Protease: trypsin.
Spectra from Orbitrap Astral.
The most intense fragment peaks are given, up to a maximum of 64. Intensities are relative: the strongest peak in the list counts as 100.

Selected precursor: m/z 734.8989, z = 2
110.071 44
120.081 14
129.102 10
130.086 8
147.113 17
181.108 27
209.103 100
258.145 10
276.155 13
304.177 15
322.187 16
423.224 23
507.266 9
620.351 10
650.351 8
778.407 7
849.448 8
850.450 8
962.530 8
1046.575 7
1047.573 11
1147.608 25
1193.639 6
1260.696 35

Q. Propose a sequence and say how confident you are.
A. HAIGQLAQNLFEK (99%)

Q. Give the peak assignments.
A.
immonium H 110.071
immonium F 120.081
y1-H2O 129.102
y1-NH3 130.086
y1 147.113
a2 181.108
b2 209.103
y2-H2O 258.145
y2 276.155
b3-H2O 304.177
b3 322.187
y3 423.224
b5 507.266
b6 620.351
y5 650.351
y6 778.407
y7 849.448
y8 962.530
b10 1046.575
y10 1147.608
b11 1193.639
y11 1260.696

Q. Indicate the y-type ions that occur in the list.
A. y1, y2, y3, y5, y6, y7, y8, y10 and y11.

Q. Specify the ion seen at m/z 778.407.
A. m/z 778.407 corresponds to y6, i.e. the last 6 residues (QNLFEK), charge 1+.

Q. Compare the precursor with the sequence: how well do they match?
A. Using the theoretical m/z of 734.8990, one obtains an error of -0.1 ppm.

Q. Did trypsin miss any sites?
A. The peptide contains none.